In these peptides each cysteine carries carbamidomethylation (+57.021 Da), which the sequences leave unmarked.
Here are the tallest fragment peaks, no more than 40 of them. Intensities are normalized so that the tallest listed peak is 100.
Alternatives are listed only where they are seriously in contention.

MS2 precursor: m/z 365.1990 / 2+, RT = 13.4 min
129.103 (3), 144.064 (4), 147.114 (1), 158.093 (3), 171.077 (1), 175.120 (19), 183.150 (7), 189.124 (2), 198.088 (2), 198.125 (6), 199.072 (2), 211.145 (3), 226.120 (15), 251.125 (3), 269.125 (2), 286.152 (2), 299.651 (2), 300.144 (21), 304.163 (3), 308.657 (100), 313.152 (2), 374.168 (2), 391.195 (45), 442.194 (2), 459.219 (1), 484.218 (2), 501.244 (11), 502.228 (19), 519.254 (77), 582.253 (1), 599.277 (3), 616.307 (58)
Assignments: 175.120 is y1 +R, 391.195 is y3 +TN[+0.9840], 519.254 is y5 +GA, 616.307 is y6 +P, 308.657 is y6²⁺, 211.145 is b2 +IP, 158.093 is y1-NH3, 374.168 is y3-NH3, 501.244 is y5-H2O, 502.228 is y5-NH3, 251.125 is y5-H2O²⁺, 599.277 is y6-NH3, 299.651 is y6-H2O²⁺, 300.144 is y6-NH3²⁺, 183.150 is a2, 226.120 is internal PGA, 442.194 is internal PGATN[+0.9840]
Candidates, best first:
  IPGATN[+0.9840]R | 50%
  IPSAGER | 45%
Neutral mass: 728.383 Da

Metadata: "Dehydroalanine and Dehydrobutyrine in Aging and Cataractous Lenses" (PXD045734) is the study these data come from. organism=Homo sapiens. Conditions of this sample: material: lens fiber cells; extract: urea-insoluble fraction. Digestion protease: trypsin. Measured on Q Exactive (HCD).